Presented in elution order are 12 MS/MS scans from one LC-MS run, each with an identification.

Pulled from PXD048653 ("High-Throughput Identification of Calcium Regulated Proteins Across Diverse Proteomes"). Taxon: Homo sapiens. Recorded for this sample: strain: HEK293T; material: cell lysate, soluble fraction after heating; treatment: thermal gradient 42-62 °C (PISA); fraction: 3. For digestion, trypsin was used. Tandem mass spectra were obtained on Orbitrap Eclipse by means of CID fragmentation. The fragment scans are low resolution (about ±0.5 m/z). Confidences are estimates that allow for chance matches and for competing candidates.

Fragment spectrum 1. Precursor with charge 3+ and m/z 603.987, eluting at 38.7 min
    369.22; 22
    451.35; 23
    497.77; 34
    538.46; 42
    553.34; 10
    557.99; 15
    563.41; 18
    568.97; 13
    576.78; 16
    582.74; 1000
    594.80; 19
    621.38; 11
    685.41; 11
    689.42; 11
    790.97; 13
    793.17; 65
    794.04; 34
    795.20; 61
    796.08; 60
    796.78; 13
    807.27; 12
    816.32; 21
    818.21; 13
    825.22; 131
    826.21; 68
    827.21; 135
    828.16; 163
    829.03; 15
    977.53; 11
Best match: (tmtpro)-RFEQEMM(ox)SK(tmtpro), 90%
Molecular formula: C65[13C]14H130N16[15N]4O23S2
Assigned peaks:
* 369.22 = b3^2
* 451.35 = y1
* 497.77 = b5^2
* 538.46 = y2
* 816.32 = y4

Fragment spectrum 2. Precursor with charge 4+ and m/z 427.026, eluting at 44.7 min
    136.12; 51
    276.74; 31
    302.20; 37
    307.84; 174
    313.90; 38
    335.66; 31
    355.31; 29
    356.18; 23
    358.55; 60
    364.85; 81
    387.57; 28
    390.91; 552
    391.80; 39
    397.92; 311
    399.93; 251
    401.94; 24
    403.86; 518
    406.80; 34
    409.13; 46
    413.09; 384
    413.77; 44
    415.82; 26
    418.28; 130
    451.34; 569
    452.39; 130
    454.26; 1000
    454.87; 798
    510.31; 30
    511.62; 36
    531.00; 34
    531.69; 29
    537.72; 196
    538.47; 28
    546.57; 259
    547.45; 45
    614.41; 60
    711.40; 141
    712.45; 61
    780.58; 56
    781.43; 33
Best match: (tmtpro)-GK(tmtpro)LPSYK(tmtpro), 95%
Molecular formula: C61[13C]21H136N12[15N]6O19
Assigned peaks:
* 136.12 = imm(Y)
* 307.84 = y2^2
* 390.91 = y4-H2O^2
* 397.92 = b2^2
* 399.93 = y4^2
* 451.34 = y1
* 452.39 = y1+i
* 454.26 = b3^2
* 537.72 = b5-H2O^2 or b5-NH3^2
* 546.57 = b5^2
* 614.41 = y2

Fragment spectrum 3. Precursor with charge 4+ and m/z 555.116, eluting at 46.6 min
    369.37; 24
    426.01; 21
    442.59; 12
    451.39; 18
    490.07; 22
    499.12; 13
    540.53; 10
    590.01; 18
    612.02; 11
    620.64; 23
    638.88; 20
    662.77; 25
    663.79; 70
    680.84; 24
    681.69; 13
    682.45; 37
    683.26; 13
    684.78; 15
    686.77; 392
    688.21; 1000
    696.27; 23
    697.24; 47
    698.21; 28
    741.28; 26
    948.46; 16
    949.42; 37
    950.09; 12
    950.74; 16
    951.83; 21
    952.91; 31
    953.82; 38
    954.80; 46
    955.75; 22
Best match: (tmtpro)-K(tmtpro)LQENLK(tmtpro)K(tmtpro), 90%
Molecular formula: C76[13C]28H181N17[15N]8O25
Assigned peaks:
* 369.37 = b1^2
* 426.01 = b2^2
* 620.64 = y5^2
* 741.28 = y7^2

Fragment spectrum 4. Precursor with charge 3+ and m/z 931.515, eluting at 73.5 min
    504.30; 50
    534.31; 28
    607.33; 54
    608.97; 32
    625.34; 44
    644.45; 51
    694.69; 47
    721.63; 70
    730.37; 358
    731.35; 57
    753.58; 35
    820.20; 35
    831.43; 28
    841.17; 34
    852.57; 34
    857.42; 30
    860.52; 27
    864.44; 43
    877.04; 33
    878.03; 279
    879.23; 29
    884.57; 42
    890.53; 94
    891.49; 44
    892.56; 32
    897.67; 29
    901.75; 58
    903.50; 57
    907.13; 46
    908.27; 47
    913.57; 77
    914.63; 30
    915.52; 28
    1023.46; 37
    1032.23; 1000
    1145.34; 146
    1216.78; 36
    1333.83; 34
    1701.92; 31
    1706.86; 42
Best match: (tmtpro)-ASAPLSQSGLATANGK(tmtpro)PEPTSIS, 90%
Molecular formula: C108[13C]14H204N28[15N]4O41
Assigned peaks:
* 504.30 = y5
* 534.31 = b3
* 644.45 = b11^2
* 721.63 = b13-H2O^2
* 730.37 = y7
* 731.35 = y7+i
* 753.58 = y12^2
* 831.43 = b6
* 1032.23 = b16^2
* 1145.34 = b18^2
* 1216.78 = b10
* 1333.83 = y10

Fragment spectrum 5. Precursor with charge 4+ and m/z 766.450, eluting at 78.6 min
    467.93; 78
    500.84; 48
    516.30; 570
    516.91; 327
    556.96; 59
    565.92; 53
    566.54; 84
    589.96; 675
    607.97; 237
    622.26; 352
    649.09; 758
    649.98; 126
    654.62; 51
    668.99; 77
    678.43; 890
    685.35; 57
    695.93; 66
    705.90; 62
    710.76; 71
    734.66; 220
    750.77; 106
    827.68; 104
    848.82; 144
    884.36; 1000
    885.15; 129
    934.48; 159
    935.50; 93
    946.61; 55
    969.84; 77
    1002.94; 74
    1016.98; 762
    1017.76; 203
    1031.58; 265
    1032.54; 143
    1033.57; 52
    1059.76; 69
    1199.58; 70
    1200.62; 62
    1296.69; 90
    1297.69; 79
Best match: (tmtpro)-RIPVLSPK(tmtpro)PVAPPAPPSSSQLC(cam)R, 90%
Molecular formula: C125[13C]14H234N34[15N]4O36S
Assigned peaks:
* 467.93 = y8^2
* 516.30 = y9^2
* 589.96 = b11^3
* 622.26 = b12^3
* 649.09 = y12^2
* 678.43 = b14^3
* 710.76 = b15^3
* 750.77 = b8^2
* 848.82 = b10^2
* 884.36 = b11^2
* 934.48 = y8
* 935.50 = y8+i
* 1016.98 = b14^2
* 1031.58 = y9
* 1032.54 = y9+i
* 1199.58 = y11
* 1200.62 = y11+i
* 1296.69 = y12
* 1297.69 = y12+i

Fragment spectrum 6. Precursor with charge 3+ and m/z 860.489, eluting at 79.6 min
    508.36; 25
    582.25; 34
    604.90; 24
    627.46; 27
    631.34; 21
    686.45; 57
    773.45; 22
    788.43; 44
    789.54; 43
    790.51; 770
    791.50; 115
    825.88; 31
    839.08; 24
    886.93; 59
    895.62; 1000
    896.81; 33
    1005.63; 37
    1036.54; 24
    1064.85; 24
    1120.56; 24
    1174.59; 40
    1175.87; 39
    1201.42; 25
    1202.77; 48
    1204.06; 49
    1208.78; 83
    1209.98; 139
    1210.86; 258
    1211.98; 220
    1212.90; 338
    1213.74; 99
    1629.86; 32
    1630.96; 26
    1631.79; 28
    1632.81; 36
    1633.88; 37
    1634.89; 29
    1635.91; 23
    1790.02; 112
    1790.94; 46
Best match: (tmtpro)-K(tmtpro)LWGDRYFDPANGK(tmtpro), 90%
Molecular formula: C101[13C]21H186N24[15N]6O30
Assigned peaks:
* 508.36 = y2
* 604.90 = b5^2
* 686.45 = y9^2
* 773.45 = y5-NH3
* 790.51 = y5
* 791.50 = y5+i
* 895.62 = b9^2
* 1208.78 = b5
* 1790.02 = b9
* 1790.94 = b9+i

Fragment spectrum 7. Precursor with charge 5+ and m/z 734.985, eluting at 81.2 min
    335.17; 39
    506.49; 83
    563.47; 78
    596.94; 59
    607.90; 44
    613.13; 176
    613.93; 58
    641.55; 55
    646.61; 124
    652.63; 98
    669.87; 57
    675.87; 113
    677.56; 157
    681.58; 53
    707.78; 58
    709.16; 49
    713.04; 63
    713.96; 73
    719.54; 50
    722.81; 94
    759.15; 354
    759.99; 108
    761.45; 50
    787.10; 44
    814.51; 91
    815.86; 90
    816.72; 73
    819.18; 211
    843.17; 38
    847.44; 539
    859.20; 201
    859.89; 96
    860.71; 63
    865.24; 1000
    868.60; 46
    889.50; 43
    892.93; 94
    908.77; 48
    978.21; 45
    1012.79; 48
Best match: (tmtpro)-NTALETLHQNSITQVSIYEVDK(tmtpro)QDC(cam)R, 90%
Molecular formula: C144[13C]14H258N40[15N]4O53S
Assigned peaks:
* 335.17 = y2
* 613.13 = y7^2
* 677.56 = y8^2
* 759.15 = y9^2
* 859.20 = y11^2
* 978.21 = b15^2

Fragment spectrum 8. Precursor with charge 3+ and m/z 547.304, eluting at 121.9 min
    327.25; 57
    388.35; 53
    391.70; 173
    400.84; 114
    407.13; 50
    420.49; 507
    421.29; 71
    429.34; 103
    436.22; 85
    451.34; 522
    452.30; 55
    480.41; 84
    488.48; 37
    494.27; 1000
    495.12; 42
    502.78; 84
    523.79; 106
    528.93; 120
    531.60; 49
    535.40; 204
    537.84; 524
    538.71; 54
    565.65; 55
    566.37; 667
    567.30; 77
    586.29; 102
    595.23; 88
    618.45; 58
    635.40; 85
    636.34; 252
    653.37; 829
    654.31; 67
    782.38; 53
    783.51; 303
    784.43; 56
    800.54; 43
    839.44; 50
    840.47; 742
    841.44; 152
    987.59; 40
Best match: (tmtpro)-MLSFGFSDK(tmtpro), 99%
Molecular formula: C63[13C]14H120N12[15N]4O20S
Assigned peaks:
* 327.25 = y3^2
* 400.84 = y4^2
* 420.49 = b5^2 or y5-H2O^2
* 429.34 = y5^2
* 436.22 = b1
* 451.34 = y1
* 452.30 = y1+i
* 494.27 = b6^2
* 502.78 = y6^2
* 528.93 = b7-H2O^2
* 537.84 = b7^2
* 566.37 = y2
* 567.30 = y2+i
* 586.29 = b8-H2O^2
* 595.23 = b8^2
* 618.45 = b3-H2O
* 635.40 = y3-H2O
* 636.34 = b3
* 653.37 = y3
* 654.31 = y3+i
* 783.51 = b4
* 784.43 = b4+i
* 800.54 = y4
* 839.44 = y5-H2O
* 840.47 = b5
* 841.44 = b5+i
* 987.59 = b6

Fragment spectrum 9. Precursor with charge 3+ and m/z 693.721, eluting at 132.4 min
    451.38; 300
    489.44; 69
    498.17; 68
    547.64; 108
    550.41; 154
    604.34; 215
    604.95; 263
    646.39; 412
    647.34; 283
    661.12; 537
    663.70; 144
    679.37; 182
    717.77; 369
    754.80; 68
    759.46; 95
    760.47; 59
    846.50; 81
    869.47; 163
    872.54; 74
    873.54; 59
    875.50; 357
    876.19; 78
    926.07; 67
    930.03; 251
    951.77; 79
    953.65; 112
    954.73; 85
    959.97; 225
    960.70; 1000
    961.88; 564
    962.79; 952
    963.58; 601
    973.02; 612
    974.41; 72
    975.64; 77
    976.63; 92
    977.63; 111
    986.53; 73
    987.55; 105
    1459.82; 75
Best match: (tmtpro)-C(cam)RPYLVNLLPC(cam)LTR, 90%
Molecular formula: C86[13C]7H156N24[15N]2O23S2
Assigned peaks:
* 498.17 = b5^2
* 547.64 = b6^2
* 604.34 = b7^2 or b2-NH3
* 646.39 = y5
* 661.12 = b8^2
* 717.77 = b9^2
* 759.46 = y6
* 760.47 = y6+i
* 872.54 = y7
* 976.63 = b5-H2O
* 977.63 = b5-NH3
* 986.53 = y8

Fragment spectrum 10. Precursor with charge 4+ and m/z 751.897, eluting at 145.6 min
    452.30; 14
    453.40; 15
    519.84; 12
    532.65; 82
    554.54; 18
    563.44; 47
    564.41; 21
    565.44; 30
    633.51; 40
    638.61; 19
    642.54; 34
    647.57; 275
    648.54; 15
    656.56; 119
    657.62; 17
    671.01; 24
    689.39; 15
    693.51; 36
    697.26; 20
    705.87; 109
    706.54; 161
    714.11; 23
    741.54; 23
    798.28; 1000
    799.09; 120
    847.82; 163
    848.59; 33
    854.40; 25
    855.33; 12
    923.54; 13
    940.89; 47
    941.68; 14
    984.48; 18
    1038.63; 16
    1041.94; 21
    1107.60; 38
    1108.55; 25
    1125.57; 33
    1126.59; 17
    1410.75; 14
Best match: (tmtpro)-FLQTEDSWVPASPDTGLDPLTVRR, 90%
Molecular formula: C128[13C]7H211N33[15N]2O42
Assigned peaks:
* 532.65 = y15^3
* 563.44 = b7^2
* 565.44 = b2
* 647.57 = b8-H2O^2
* 656.56 = y18^3 or b8^2
* 693.51 = b3
* 705.87 = b9^2 or y13-NH3^2
* 714.11 = y13^2
* 741.54 = y6
* 798.28 = y15^2
* 847.82 = y16^2
* 940.89 = y17^2
* 1041.94 = y19^2
* 1107.60 = b7-H2O
* 1125.57 = b7
* 1126.59 = b7+i

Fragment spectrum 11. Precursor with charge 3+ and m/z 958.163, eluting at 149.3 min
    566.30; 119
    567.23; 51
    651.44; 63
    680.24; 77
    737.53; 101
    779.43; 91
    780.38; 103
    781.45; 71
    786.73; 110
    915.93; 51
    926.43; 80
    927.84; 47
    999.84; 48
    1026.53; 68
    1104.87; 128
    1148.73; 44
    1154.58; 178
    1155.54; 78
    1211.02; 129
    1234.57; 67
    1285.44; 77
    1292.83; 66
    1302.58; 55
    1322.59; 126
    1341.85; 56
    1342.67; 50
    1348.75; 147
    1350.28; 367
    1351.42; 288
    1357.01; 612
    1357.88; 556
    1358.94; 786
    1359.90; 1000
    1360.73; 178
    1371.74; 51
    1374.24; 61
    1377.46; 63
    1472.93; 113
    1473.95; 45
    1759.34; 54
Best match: (tmtpro)-TC(cam)NTMNQFVNK(tmtpro)FNVLYDR, 99%
Molecular formula: C114[13C]14H200N30[15N]4O36S2
Assigned peaks:
* 566.30 = y4 or b2
* 651.44 = b8^2
* 779.43 = y6
* 781.45 = b4
* 786.73 = y10^2
* 926.43 = y7
* 1026.53 = b6
* 1104.87 = b13^2
* 1154.58 = b7
* 1155.54 = b7+i
* 1211.02 = b15^2
* 1341.85 = y8-NH3
* 1342.67 = y8-NH3+i
* 1358.94 = y8
* 1472.93 = y9
* 1473.95 = y9+i

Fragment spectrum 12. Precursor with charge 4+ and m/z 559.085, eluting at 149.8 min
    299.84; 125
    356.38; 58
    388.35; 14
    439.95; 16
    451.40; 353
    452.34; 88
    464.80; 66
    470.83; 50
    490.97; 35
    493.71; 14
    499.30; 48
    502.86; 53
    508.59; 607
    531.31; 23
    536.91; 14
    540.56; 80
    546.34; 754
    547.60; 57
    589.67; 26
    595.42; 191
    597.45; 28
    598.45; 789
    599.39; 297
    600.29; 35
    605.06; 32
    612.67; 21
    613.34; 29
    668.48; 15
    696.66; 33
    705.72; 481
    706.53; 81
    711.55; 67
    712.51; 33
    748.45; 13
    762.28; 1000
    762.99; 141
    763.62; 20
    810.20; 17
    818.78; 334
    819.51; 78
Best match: (tmtpro)-LHLPIGDSASNLLFK(tmtpro), 99%
Molecular formula: C91[13C]14H171N21[15N]4O27
Assigned peaks:
* 299.84 = y2^2
* 356.38 = y3^2
* 451.40 = y1
* 452.34 = y1+i
* 598.45 = y2
* 599.39 = y2+i
* 605.06 = b9^2
* 705.72 = b11^2
* 711.55 = y3
* 712.51 = y3+i
* 762.28 = b12^2
* 818.78 = b13^2